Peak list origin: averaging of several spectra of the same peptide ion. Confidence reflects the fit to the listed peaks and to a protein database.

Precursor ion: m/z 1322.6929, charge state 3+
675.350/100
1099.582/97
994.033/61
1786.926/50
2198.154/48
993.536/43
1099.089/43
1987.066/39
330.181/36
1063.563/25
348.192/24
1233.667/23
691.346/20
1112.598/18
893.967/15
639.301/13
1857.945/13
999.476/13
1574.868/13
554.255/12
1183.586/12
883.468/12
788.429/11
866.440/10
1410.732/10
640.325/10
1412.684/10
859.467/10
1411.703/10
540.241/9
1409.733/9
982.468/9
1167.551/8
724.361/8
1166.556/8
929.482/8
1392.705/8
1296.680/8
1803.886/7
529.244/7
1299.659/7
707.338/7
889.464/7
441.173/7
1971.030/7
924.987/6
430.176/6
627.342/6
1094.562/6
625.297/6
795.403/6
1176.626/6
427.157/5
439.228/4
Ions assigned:
m/z 675.350: y6
m/z 788.429: y7
m/z 859.467: y8
m/z 1063.563: y10
m/z 1176.626: y11
m/z 1233.667: y12
m/z 1803.886: y18
m/z 883.468: b10
m/z 1183.586: b13
m/z 1296.680: b14
m/z 1409.733: b15
m/z 1786.926: y18-17
m/z 893.967: y18-17(2+)
m/z 1857.945: y19-17
m/z 929.482: y19-17(2+)
m/z 1971.030: y20-17
m/z 427.157: b6-17
m/z 540.241: b7-17
m/z 639.301: b8-17
m/z 866.440: b10-17
m/z 1166.556: b13-17
m/z 1392.705: b15-17
m/z 430.176: int(PSNM)
m/z 529.244: int(PSNMV)
m/z 1167.551: b13-17 13C
m/z 1410.732: b15 13C
Peptide call: GNSGGALVNLNGELIGINTAILAP(+15.99)DGGN(+0.98)IGIGFAIPSNMVK [0.90]
Modifications: oxidation on P24 and deamidation on N28; Molecular formula: C173H285N47O57S; Bond coverage: 11 of 40; Protein match: Periplasmic serine endoprotease DegP (degP, P0C0V0); Residues: 234-274; Taxon: Escherichia coli; Residues the ladder does not order: G1-L10, N11-E13, G16-A23, P24-I29, G32-F33, P36-K41

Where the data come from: The sample material stems from Escherichia coli. Fragmentation by HCD.